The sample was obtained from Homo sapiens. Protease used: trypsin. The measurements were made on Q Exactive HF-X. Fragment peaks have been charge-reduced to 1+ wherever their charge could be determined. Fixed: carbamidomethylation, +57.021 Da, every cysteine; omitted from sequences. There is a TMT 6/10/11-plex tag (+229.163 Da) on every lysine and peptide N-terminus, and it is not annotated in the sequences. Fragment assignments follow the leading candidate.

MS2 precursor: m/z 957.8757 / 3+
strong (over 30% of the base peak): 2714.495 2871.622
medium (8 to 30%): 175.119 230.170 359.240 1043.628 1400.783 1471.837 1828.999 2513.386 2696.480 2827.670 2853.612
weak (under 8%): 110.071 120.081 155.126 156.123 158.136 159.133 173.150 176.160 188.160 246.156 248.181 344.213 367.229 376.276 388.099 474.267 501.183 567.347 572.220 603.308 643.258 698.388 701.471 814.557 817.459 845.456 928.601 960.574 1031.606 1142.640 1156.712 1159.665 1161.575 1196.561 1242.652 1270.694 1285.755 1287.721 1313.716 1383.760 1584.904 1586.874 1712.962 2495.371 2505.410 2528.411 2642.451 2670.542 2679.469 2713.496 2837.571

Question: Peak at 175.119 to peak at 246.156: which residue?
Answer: The residue matching the gap of 71.037 is alanine (A), residue mass 71.037.

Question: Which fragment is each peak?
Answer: 175.119 y1; 246.156 y2; 359.240 y3; 474.267 y4; 603.308 y5; 960.574 y6; 1031.606 y7; 1159.665 y8; 1287.721 y9; 1586.874 y12; 1828.999 y14; 2528.411 y18; 344.213 b1; 701.471 b2; 814.557 b3; 928.601 b4; 1043.628 b5; 1156.712 b6; 1285.755 b7; 1400.783 b8; 1584.904 b10; 1712.962 b11; 2513.386 b16; 1142.640 y8-NH3; 1270.694 y9-NH3; 1383.760 b8-NH3; 2495.371 b16-H2O; 2871.622 precursor; 230.170 intact tag

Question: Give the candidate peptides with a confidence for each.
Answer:
#1 NKLNDLEDALQQAKEDLAR [99%]

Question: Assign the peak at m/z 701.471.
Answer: You are looking at b2 at m/z 701.471, which corresponds to the first 2 residues (NK), charge 1+.

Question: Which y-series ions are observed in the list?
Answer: y1, y2, y3, y4, y5, y6, y7, y8, y9, y12, y14 and y18.